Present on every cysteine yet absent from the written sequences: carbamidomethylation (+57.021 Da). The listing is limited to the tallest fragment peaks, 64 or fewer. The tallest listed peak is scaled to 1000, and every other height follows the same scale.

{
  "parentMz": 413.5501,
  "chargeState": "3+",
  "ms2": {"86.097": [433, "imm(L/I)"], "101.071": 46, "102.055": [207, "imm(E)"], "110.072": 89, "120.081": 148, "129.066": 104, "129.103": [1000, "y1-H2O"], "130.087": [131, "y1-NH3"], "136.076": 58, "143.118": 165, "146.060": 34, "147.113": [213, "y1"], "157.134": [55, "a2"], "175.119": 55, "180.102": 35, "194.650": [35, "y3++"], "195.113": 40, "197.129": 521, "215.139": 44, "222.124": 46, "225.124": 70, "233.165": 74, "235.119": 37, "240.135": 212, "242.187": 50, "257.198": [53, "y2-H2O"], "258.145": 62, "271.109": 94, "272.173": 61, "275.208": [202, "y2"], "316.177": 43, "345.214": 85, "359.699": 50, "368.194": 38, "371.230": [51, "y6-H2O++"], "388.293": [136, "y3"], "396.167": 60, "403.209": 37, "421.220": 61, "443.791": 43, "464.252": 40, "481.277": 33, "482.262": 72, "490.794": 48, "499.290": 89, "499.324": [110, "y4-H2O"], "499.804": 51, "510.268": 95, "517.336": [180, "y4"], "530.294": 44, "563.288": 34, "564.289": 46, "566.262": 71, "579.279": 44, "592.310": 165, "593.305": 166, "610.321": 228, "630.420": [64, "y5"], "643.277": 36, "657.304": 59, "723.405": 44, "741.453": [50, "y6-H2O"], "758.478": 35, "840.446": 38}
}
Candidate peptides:
  ALT[+79.9663]GGELEIKK (prob. 0.99)
Chemical formula: C51H92N13O20P
Monoisotopic mass: 1237.6319 Da
Backbone bonds with an ion: 5 of 10
Neutral mass: 1237.628 Da

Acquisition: The biological source of the sample is Borreliella burgdorferi.